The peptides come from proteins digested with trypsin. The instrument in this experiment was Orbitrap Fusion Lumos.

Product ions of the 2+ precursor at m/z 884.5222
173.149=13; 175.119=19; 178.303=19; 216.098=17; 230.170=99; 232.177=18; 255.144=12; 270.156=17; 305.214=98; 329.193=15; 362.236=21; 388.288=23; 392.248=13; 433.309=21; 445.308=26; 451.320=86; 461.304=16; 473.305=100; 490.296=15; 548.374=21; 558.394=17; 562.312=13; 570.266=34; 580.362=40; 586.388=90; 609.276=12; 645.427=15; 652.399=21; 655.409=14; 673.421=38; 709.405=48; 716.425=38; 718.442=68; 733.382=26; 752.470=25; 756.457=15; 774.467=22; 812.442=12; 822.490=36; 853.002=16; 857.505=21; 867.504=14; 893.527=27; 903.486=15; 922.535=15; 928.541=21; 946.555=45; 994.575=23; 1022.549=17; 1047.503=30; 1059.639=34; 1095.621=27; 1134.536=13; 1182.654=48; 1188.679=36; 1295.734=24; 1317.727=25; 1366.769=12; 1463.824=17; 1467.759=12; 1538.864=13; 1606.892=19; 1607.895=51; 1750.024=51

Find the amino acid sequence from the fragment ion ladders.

The precursor appears at m/z 884.5222 with charge 2+; its neutral mass is 1767.030 Da.

Stepping through the y ions from the C-terminus, beginning from water plus a proton (19.018):
y1 451.320: +432.302 = K(+304.21)
y2 580.362: +129.042 = E
y3 709.405: +129.043 = E
y4 822.490: +113.085 = L/I
y5 893.527: +71.037 = A
y6 994.575: +101.048 = T
y7 1095.621: +101.046 = T
y8 1182.654: +87.033 = S
y9 1295.734: +113.080 = L/I
y10 1366.769: +71.035 = A
Delta mass, final y ion to intact peptide (MH+): 401.27 = P with the terminal +304.21

For the b series, read from the N-terminus and start from a proton (1.007):
b2 473.305: +472.298 = a gap consistent with A + P, after taking off the terminal +304.21
b3 586.388: +113.083 = L/I
b4 673.421: +87.033 = S
b5 774.467: +101.046 = T
b7 946.555: +172.088 = a gap consistent with A + T
b8 1059.639: +113.084 = L/I
b9 1188.679: +129.040 = E
b10 1317.727: +129.048 = E
(MH+ - H2O) less the final b ion: 432.30 = K(+304.21)

The spectrum is assigned to [TMTpro]-PALSTTALEEK[TMTpro], calculated mass 1767.028 Da. The mass differences alone cannot distinguish L from I.

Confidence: firm
Peak labels:
305.21  cleaved tag
433.31  y1-H2O
445.31  a2
451.32  y1
473.31  b2
558.39  a3
580.36  y2
586.39  b3
645.43  a4
655.41  b4-H2O
673.42  b4
709.41  y3
756.46  b5-H2O
774.47  b5
822.49  y4
857.51  b6-H2O
893.53  y5
928.54  b7-H2O
946.56  b7
994.58  y6
1059.64  b8
1095.62  y7
1182.65  y8
1188.68  b9
1295.73  y9
1317.73  b10
1366.77  y10